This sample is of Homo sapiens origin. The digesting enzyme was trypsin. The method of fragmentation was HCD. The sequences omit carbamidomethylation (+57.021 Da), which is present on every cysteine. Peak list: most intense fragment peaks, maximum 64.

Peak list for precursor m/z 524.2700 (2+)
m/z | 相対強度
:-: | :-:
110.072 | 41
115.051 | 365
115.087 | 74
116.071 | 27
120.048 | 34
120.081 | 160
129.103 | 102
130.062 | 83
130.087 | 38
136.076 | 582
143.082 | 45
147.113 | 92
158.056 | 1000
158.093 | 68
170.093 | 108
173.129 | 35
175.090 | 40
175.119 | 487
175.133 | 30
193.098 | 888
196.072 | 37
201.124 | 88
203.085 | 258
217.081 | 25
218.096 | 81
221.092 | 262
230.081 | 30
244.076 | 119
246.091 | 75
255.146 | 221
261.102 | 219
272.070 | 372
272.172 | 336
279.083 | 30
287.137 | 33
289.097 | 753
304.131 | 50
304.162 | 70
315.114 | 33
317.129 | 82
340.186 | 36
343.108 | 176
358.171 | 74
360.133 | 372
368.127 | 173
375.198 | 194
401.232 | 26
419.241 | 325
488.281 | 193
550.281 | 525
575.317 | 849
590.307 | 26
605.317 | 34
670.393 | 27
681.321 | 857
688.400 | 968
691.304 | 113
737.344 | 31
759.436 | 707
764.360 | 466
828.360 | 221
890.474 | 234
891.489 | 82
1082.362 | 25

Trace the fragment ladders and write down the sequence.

Precursor neutral mass is 1046.525 Da (m/z 524.2700, charge state 2+).

y series | from C-terminus | start H2O + H+ (19.018):
y1 175.119: +156.101 = R
y2 304.162: +129.043 = E
y3 375.198: +71.036 = A
y4 488.281: +113.083 = L/I
y5 575.317: +87.036 = S
y6 688.400: +113.083 = L/I
y7 759.436: +71.036 = A
y8 890.474: +131.038 = M
From: last y ion; to: whole peptide (MH+); difference: 157.06 = N with the terminal +43.01

From a start of one proton (1.007), the b ions read from the N-terminal end:
b1 158.056: +157.049 = N with the terminal +43.01
b2 289.097: +131.041 = M
b3 360.133: +71.036 = A

The match is the peptide [Carbamyl]-NMALSIAER. Its calculated mass is 1046.518 Da. Telling L from I takes more than these masses.

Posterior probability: 99%
Annotation: y1 = 175.119; y2 = 304.162; y3 = 375.198; y4 = 488.281; y5 = 575.317; y6 = 688.400; y7 = 759.436; y8 = 890.474; b1 = 158.056; b2 = 289.097; b3 = 360.133; y1-NH3 = 158.093; y2-NH3 = 287.137; y3-NH3 = 358.171; y6-H2O = 670.393; b2-NH3 = 272.070; b3-NH3 = 343.108; a1 = 130.062; a2 = 261.102; int. LS-CO = 173.129; int. MA-CO = 175.090; int. LS = 201.124; int. MA = 203.085